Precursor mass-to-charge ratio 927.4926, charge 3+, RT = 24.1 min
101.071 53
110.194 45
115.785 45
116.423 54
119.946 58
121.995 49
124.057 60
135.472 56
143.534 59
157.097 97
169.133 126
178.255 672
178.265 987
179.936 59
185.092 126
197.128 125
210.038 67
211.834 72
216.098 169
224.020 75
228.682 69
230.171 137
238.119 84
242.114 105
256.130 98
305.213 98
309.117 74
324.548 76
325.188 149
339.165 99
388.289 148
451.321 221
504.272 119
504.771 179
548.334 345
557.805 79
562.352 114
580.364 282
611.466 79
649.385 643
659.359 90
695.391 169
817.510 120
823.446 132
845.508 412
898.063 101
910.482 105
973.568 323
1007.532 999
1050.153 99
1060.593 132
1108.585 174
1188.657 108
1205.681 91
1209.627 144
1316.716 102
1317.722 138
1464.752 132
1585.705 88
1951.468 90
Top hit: DK[TMTpro]TPVQSQQPSATTPSGADEK[TMTpro] [near certain]
Theoretical neutral mass: 2779.4485 Da
Share of listed intensity explained: 61%
Backbone bonds with an ion: 15 of 20
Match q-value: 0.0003
Organism: Mus musculus
Observed mass: 2779.456 Da
Residues whose order the peaks leave open: D1-K2, P4-V5, P10-A12, G17-A18
Identified fragments:
101.071 53 imm(Q)
110.194 45 n/a
115.785 45 n/a
116.423 54 n/a
119.946 58 n/a
121.995 49 n/a
124.057 60 n/a
135.472 56 n/a
143.534 59 n/a
157.097 97 int PS-CO
169.133 126 int PV-CO
178.255 672 n/a
178.265 987 n/a
179.936 59 n/a
185.092 126 int PS
197.128 125 int PV
210.038 67 n/a
211.834 72 n/a
216.098 169 int QS
224.020 75 n/a
228.682 69 n/a
230.171 137 n/a
238.119 84 int PSA-H2O
242.114 105 int PSG
256.130 98 int PSA
305.213 98 intact tag
309.117 74 n/a
324.548 76 n/a
325.188 149 int PVQ
339.165 99 n/a
388.289 148 n/a
451.321 221 y1
504.272 119 y7^2+
504.771 179 n/a
548.334 345 b2
557.805 79 n/a
562.352 114 y2-H2O
580.364 282 y2
611.466 79 n/a
649.385 643 b3
659.359 90 n/a
695.391 169 y3
817.510 120 a5
823.446 132 y5
845.508 412 b5
898.063 101 n/a
910.482 105 y6
973.568 323 b6
1007.532 999 y7
1050.153 99 n/a
1060.593 132 b7
1108.585 174 y8
1188.657 108 b8
1205.681 91 n/a
1209.627 144 y9
1316.716 102 b9
1317.722 138 b9 13C
1464.752 132 y12
1585.705 88 n/a
1951.468 90 n/a

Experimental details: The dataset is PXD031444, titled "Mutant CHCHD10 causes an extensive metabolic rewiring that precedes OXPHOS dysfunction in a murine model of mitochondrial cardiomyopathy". This sample is of Mus musculus origin. Conditions of this sample: material: heart. Peptides were generated by digestion with trypsin. Recorded with HCD fragmentation (instrument: Orbitrap Fusion Lumos).